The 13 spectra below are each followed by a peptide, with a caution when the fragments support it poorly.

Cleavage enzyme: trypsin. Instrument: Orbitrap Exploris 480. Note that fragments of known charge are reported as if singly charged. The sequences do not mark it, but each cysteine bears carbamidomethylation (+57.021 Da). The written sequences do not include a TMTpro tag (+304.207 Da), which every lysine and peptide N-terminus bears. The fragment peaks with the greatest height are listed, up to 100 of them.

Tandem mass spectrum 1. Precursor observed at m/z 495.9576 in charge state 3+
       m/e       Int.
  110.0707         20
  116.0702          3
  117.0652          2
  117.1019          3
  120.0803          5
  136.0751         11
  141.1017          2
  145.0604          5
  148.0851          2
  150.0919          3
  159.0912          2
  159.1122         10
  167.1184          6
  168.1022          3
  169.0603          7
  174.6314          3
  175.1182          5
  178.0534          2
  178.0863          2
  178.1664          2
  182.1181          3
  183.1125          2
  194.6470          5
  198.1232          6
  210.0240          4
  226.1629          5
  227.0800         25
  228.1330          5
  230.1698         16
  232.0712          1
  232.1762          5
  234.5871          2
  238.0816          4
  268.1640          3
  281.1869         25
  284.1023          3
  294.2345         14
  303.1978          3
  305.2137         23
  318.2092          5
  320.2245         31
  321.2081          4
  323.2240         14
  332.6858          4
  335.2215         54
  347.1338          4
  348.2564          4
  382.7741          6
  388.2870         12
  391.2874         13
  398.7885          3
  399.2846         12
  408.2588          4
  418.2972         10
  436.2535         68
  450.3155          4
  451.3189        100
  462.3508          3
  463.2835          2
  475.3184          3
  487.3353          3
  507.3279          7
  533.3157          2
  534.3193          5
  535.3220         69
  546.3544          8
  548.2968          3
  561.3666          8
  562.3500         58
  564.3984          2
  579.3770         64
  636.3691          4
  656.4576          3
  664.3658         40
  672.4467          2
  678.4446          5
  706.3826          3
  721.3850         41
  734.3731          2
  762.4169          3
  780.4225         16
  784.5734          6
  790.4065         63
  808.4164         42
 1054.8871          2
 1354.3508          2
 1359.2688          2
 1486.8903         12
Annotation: 117.0652 -> internal GS-CO, 145.0604 -> internal GS, 226.1629 -> y1++, 228.1330 -> internal VQ, 305.2137 -> tag ion, 408.2588 -> a1, 436.2535 -> b1, 451.3189 -> y1, 507.3279 -> a2, 535.3220 -> b2, 561.3666 -> y2-H2O, 562.3500 -> y2-NH3, 579.3770 -> y2, 636.3691 -> a3, 664.3658 -> b3, 678.4446 -> y3, 721.3850 -> b4, 780.4225 -> a5, 790.4065 -> b5-H2O, 808.4164 -> b5
Proposed sequence: MVEGSVQK
Estimated confidence: 99%
Error: -0.6 ppm; Explained intensity: 58%; Bonds covered: 7 of 7; Measured neutral mass: 1484.851 Da

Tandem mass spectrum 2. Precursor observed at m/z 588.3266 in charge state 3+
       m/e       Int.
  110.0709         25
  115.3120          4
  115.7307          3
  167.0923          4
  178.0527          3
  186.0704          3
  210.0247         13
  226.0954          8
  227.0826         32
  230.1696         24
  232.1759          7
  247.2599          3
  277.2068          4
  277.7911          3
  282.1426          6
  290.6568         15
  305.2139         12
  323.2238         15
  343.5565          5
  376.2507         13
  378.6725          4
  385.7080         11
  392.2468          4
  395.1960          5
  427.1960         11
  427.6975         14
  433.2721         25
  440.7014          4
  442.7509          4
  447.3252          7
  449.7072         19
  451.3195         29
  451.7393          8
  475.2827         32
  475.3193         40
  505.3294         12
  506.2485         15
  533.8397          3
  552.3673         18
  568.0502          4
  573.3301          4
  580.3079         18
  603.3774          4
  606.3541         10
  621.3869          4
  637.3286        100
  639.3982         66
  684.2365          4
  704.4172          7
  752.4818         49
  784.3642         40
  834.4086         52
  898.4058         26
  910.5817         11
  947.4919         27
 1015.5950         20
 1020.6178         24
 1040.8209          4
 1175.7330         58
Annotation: 305.2139 -> tag ion, 433.2721 -> b1, 451.3195 -> y1, 552.3673 -> y2, 573.3301 -> b3-CH4SO, 580.3079 -> b2, 621.3869 -> y3-H2O, 637.3286 -> b3, 639.3982 -> y3, 752.4818 -> y4, 784.3642 -> b4, 834.4086 -> b5-CH4SO, 898.4058 -> b5, 947.4919 -> b6-CH4SO
Proposed sequence: QM(ox)GM(ox)NIISTK
Estimated confidence: 99%
Error: -2.0 ppm; Explained intensity: 47%; Bonds covered: 9 of 9; Measured neutral mass: 1761.958 Da

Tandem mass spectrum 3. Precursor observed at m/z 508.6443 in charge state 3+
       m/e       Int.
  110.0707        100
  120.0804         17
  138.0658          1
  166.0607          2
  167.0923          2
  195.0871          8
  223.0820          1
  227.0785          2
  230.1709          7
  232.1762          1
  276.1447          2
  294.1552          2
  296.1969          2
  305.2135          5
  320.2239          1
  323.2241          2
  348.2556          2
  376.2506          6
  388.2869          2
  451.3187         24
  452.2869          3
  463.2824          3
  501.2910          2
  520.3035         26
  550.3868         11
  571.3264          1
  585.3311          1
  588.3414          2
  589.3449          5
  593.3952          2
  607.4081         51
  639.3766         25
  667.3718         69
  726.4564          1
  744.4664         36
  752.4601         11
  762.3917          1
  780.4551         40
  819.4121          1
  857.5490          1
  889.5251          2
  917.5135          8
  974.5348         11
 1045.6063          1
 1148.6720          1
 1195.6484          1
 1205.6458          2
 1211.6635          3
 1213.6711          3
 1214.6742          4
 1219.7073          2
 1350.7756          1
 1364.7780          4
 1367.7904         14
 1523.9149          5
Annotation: 110.0707 -> immonium H, 120.0804 -> immonium F, 167.0923 -> internal HG-CO, 195.0871 -> internal HG, 294.1552 -> internal HGV, 305.2135 -> tag ion, 348.2556 -> a1, 376.2506 -> b1, 451.3187 -> y1, 463.2824 -> b2, 520.3035 -> b3, 550.3868 -> y2, 607.4081 -> y3, 639.3766 -> a4, 667.3718 -> b4, 726.4564 -> y4-H2O, 744.4664 -> y4, 752.4601 -> a5, 780.4551 -> b5, 857.5490 -> y5, 889.5251 -> a6, 917.5135 -> b6, 974.5348 -> b7, 1148.6720 -> y8, 1523.9149 -> precursor
Proposed sequence: ASGFIHGVK
Estimated confidence: 99%
Error: -0.4 ppm; Explained intensity: 86%; Bonds covered: 8 of 8; Measured neutral mass: 1522.911 Da

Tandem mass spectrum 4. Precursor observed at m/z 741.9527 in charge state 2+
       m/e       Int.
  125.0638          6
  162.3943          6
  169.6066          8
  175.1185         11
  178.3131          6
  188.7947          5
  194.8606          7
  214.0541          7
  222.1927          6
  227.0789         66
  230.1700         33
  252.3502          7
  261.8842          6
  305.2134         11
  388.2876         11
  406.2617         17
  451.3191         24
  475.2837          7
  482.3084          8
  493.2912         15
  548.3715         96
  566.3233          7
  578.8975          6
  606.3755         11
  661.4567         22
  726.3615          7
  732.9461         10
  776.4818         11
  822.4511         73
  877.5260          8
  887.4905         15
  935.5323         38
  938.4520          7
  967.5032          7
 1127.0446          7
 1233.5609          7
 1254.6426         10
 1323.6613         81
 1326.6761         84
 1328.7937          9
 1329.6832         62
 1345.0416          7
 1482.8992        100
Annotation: 305.2134 -> tag ion, 406.2617 -> b1, 451.3191 -> y1, 475.2837 -> b2-H2O, 493.2912 -> b2, 548.3715 -> y2, 606.3755 -> b3, 661.4567 -> y3, 732.9461 -> precursor-H2O++, 776.4818 -> y4, 822.4511 -> b5, 877.5260 -> y5, 935.5323 -> b6, 1482.8992 -> precursor
Proposed sequence: TSITDLPK
Estimated confidence: 99%
Error: -2.8 ppm; Explained intensity: 47%; Bonds covered: 7 of 7; Measured neutral mass: 1481.891 Da

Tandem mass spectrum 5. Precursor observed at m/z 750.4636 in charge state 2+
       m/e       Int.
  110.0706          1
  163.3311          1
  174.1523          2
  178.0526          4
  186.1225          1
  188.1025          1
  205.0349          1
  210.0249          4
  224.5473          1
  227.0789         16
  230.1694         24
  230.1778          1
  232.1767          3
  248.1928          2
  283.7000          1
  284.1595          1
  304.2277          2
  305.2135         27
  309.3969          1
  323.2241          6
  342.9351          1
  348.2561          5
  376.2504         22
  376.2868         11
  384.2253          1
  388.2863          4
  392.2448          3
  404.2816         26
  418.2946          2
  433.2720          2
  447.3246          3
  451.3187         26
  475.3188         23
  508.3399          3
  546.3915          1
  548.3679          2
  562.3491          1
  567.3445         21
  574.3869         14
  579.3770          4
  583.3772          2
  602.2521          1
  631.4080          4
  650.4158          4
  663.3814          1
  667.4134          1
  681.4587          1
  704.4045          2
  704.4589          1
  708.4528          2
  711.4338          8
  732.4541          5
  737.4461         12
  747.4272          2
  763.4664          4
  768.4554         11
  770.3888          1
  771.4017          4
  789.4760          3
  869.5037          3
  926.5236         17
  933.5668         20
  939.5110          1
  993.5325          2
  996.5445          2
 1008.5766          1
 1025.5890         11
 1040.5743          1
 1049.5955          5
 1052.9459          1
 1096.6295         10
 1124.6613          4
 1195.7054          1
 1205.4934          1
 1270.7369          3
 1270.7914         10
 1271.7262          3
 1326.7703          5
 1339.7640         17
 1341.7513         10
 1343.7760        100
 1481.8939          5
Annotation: 305.2135 -> tag ion, 348.2561 -> a1, 376.2504 -> b1, 447.3246 -> a2, 451.3187 -> y1, 475.3188 -> b2, 546.3915 -> a3, 574.3869 -> b3, 631.4080 -> b4, 704.4589 -> a5, 711.4338 -> y3, 732.4541 -> b5, 768.4554 -> y4, 789.4760 -> b6, 869.5037 -> y5, 926.5236 -> y6, 1025.5890 -> y7, 1049.5955 -> b8, 1124.6613 -> y8
Proposed sequence: AVVGTGPYK
Estimated confidence: 85%
Error: +8.1 ppm; Explained intensity: 33%; Bonds covered: 7 of 8; Measured neutral mass: 1498.913 Da

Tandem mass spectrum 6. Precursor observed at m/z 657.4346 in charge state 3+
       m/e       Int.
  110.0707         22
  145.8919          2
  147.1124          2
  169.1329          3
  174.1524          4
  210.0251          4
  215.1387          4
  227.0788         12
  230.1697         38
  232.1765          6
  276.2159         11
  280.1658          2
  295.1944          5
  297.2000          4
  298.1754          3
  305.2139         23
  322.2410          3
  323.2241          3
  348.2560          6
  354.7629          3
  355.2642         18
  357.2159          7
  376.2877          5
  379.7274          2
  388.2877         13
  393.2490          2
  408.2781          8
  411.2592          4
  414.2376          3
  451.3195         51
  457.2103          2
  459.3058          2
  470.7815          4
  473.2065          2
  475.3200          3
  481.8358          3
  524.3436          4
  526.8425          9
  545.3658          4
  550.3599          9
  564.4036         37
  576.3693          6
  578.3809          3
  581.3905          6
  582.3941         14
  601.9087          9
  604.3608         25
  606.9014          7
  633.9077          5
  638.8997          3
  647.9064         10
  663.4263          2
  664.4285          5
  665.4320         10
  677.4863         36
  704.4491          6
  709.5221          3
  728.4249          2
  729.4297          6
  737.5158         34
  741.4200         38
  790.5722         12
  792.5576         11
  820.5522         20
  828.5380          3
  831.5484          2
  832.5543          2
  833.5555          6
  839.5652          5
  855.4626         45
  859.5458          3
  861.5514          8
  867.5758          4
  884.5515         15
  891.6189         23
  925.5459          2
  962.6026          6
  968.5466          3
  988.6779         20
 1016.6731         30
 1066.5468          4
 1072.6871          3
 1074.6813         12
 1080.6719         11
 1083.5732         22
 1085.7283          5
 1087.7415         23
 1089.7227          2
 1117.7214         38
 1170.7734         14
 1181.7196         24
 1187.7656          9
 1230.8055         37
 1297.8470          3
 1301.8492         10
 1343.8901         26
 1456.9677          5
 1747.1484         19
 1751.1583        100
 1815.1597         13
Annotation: 305.2139 -> tag ion, 451.3195 -> y1, 481.8358 -> y6++, 564.4036 -> y2, 638.8997 -> b6-NH3++, 677.4863 -> y3, 790.5722 -> y4, 891.6189 -> y5
Proposed sequence: DKRATILLK
Estimated confidence: 85%
Error: -2.5 ppm; Explained intensity: 16%; Bonds covered: 6 of 8; Measured neutral mass: 1969.282 Da

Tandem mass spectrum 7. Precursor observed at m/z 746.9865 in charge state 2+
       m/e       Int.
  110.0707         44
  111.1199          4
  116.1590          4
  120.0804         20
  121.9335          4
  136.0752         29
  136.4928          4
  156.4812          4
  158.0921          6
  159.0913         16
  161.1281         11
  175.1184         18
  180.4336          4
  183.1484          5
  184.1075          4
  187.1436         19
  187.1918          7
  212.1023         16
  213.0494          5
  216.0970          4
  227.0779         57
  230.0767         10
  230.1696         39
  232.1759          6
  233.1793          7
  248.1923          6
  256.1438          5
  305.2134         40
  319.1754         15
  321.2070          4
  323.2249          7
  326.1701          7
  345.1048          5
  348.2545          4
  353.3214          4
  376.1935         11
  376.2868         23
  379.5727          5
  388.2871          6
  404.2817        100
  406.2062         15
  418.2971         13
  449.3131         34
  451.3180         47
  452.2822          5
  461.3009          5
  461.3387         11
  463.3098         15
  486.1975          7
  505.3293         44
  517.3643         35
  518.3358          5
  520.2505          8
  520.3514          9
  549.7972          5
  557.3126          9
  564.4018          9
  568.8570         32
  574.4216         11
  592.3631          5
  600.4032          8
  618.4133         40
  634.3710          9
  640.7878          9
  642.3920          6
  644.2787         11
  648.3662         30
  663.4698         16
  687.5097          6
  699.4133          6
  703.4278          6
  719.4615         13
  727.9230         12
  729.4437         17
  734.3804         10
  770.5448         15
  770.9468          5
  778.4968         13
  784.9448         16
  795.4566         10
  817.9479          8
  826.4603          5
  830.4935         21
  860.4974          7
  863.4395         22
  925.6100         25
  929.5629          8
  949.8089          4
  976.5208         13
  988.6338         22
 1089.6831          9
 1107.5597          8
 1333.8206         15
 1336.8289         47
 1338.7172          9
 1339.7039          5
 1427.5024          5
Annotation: 305.2134 -> tag ion, 326.1701 -> internal PLD, 376.2868 -> a1, 404.2817 -> b1, 451.3180 -> y1, 505.3293 -> b2, 564.4018 -> y2, 663.4698 -> y3, 778.4968 -> y4, 830.4935 -> b5, 929.5629 -> b6, 988.6338 -> y6, 1089.6831 -> y7
Proposed sequence: VTPLDVIK
Estimated confidence: 80%
Alternatives: VTPLDVLK, 5%
I/L variants: identical fragment masses.
Measured neutral mass: 1491.958 Da

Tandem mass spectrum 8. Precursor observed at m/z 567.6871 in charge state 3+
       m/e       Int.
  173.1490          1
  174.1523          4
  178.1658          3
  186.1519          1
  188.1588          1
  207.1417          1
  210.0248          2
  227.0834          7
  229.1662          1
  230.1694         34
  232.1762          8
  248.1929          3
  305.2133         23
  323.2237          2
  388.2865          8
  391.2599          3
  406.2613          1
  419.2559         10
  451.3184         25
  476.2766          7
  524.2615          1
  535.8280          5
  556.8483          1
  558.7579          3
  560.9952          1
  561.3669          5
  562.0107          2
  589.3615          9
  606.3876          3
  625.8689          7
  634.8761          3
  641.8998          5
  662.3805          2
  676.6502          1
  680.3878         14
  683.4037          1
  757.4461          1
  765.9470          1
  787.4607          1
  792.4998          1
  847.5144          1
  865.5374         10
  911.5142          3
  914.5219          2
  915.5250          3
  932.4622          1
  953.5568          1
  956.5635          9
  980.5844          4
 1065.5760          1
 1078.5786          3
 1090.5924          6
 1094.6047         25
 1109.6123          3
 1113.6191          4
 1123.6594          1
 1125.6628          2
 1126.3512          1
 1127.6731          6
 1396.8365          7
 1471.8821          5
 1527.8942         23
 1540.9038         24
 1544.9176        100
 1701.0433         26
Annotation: 305.2133 -> tag ion, 391.2599 -> a1, 419.2559 -> b1, 451.3184 -> y1, 476.2766 -> b2, 556.8483 -> y4++, 561.3669 -> a3, 562.0107 -> precursor-NH3+++, 589.3615 -> b3, 625.8689 -> b6++, 641.8998 -> y6++, 662.3805 -> y3-H2O, 680.3878 -> y3, 1701.0433 -> precursor
Proposed sequence: NGLKNDK
Estimated confidence: 70%
Measured neutral mass: 1700.039 Da

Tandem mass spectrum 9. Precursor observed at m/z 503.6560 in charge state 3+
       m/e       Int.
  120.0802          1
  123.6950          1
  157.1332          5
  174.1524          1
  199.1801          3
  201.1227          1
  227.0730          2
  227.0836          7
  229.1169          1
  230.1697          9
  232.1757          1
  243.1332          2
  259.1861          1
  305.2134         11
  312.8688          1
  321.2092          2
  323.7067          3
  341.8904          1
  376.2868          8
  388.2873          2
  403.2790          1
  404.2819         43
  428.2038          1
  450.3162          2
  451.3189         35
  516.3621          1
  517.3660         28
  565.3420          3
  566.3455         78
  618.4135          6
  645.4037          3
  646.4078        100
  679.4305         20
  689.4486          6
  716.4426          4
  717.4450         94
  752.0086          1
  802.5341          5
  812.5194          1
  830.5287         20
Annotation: 201.1227 -> internal ID-CO, 229.1169 -> internal ID, 243.1332 -> internal LE, 305.2134 -> tag ion, 376.2868 -> a1, 404.2819 -> b1, 451.3189 -> y1, 517.3660 -> b2, 566.3455 -> y2, 618.4135 -> a3, 646.4078 -> b3, 679.4305 -> y3, 689.4486 -> a4, 717.4450 -> b4, 802.5341 -> a5, 812.5194 -> b5-H2O, 830.5287 -> b5
Proposed sequence: VLEALIDK
Estimated confidence: 99%
Error: -0.6 ppm; Explained intensity: 89%; Bonds covered: 7 of 7; Measured neutral mass: 1507.946 Da

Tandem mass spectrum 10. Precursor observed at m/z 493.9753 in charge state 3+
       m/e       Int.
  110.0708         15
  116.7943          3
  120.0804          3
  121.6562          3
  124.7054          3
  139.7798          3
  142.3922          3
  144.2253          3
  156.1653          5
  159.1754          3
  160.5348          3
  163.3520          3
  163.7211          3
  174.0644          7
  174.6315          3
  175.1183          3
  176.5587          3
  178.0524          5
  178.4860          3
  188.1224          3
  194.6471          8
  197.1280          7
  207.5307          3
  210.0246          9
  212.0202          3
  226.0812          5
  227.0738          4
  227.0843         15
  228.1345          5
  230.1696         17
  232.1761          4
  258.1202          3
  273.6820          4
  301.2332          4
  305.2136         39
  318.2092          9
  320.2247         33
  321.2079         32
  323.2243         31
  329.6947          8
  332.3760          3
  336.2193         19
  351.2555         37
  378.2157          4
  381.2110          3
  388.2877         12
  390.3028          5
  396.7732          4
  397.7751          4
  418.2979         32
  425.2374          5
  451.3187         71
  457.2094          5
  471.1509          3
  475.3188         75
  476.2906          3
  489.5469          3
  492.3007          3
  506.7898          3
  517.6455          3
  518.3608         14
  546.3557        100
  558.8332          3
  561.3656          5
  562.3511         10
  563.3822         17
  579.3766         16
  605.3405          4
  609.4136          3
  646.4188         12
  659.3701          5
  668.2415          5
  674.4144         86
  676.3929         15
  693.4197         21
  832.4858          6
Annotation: 228.1345 -> internal LN, 305.2136 -> tag ion, 390.3028 -> a1, 418.2979 -> b1, 451.3187 -> y1, 475.3188 -> b2, 518.3608 -> a3, 546.3557 -> b3, 561.3656 -> y2-H2O, 562.3511 -> y2-NH3, 579.3766 -> y2, 646.4188 -> a4, 674.4144 -> b4, 676.3929 -> y3-NH3, 693.4197 -> y3
Proposed sequence: LGAQLNQK
Estimated confidence: 98%
Error: -1.7 ppm; Explained intensity: 53%; Bonds covered: 7 of 7; Measured neutral mass: 1478.904 Da

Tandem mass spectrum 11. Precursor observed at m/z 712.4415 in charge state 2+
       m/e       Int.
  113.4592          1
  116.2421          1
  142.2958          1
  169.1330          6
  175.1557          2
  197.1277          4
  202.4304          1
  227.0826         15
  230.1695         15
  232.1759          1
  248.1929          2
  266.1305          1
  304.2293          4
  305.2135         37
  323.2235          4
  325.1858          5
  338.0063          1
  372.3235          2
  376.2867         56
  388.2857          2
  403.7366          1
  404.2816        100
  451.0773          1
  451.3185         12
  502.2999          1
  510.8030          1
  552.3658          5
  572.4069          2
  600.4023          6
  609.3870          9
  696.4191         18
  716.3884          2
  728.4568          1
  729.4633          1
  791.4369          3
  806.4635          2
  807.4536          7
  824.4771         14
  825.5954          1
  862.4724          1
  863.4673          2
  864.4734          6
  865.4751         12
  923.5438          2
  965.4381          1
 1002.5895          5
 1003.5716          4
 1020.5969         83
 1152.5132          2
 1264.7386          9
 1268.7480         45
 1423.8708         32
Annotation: 169.1330 -> internal PV-CO, 197.1277 -> internal PV, 305.2135 -> tag ion, 325.1858 -> internal PVQ, 376.2867 -> a1, 403.7366 -> y5-H2O++, 404.2816 -> b1, 451.3185 -> y1, 510.8030 -> y7++, 552.3658 -> y2, 572.4069 -> a3, 600.4023 -> b3, 609.3870 -> y3, 696.4191 -> y4, 728.4568 -> b4, 806.4635 -> y5-H2O, 807.4536 -> y5-NH3, 824.4771 -> y5, 923.5438 -> y6, 1002.5895 -> y7-H2O, 1003.5716 -> y7-NH3, 1020.5969 -> y7, 1423.8708 -> precursor
Proposed sequence: VPVQSGTK
Estimated confidence: 98%
Error: -0.5 ppm; Explained intensity: 75%; Bonds covered: 7 of 7; Measured neutral mass: 1422.868 Da

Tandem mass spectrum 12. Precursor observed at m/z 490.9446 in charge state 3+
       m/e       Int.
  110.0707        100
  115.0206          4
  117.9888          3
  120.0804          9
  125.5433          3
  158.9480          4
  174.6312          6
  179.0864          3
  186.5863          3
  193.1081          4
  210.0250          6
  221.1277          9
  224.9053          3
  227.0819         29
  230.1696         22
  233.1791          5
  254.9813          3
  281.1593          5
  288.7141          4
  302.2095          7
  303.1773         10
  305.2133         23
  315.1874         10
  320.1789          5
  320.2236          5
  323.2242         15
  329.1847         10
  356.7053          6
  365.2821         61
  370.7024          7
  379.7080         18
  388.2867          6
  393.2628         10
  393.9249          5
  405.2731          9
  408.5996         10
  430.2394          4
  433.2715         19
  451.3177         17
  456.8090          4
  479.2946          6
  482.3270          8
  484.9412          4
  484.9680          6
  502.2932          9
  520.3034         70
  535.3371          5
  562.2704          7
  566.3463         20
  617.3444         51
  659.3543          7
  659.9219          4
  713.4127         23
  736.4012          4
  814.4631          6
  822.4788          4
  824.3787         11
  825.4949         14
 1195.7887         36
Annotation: 110.0707 -> immonium H, 120.0804 -> immonium F, 305.2133 -> tag ion, 320.1789 -> b4-H2O++, 329.1847 -> b4++, 370.7024 -> b5-H2O++, 379.7080 -> b5++, 405.2731 -> a2, 433.2715 -> b2, 451.3177 -> y1, 484.9412 -> precursor-H2O+++, 502.2932 -> b3-H2O, 520.3034 -> b3, 566.3463 -> y2, 713.4127 -> y3, 814.4631 -> y4
Proposed sequence: GASHTFDK
Estimated confidence: 90%
Error: -0.3 ppm; Explained intensity: 45%; Bonds covered: 6 of 7; Measured neutral mass: 1469.812 Da

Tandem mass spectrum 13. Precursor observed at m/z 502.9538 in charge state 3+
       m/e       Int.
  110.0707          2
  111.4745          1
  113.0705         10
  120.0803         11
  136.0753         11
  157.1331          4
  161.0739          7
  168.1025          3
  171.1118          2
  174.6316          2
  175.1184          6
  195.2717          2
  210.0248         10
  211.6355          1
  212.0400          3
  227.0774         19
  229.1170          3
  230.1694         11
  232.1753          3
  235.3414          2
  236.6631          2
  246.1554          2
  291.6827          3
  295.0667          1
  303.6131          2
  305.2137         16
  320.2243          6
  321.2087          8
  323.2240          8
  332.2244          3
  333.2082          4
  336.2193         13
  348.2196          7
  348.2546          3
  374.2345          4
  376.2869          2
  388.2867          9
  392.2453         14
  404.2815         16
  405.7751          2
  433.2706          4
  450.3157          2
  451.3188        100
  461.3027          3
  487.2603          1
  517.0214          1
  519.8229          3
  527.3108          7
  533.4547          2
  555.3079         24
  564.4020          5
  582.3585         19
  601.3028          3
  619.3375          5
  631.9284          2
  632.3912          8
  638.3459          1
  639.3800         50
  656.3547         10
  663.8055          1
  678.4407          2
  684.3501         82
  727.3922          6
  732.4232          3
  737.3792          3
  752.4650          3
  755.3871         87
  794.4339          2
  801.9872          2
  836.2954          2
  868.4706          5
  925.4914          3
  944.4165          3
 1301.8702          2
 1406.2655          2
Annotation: 136.0753 -> immonium Y, 171.1118 -> internal LG, 291.6827 -> y2++, 305.2137 -> tag ion, 392.2453 -> b1, 451.3188 -> y1, 527.3108 -> a2, 555.3079 -> b2, 582.3585 -> y2, 639.3800 -> y3, 656.3547 -> a3, 684.3501 -> b3, 727.3922 -> a4, 737.3792 -> b4-H2O, 752.4650 -> y4, 755.3871 -> b4, 868.4706 -> b5, 925.4914 -> b6
Proposed sequence: SYEALGMK
Estimated confidence: 98%
Error: -0.9 ppm; Explained intensity: 64%; Bonds covered: 7 of 7; Measured neutral mass: 1505.840 Da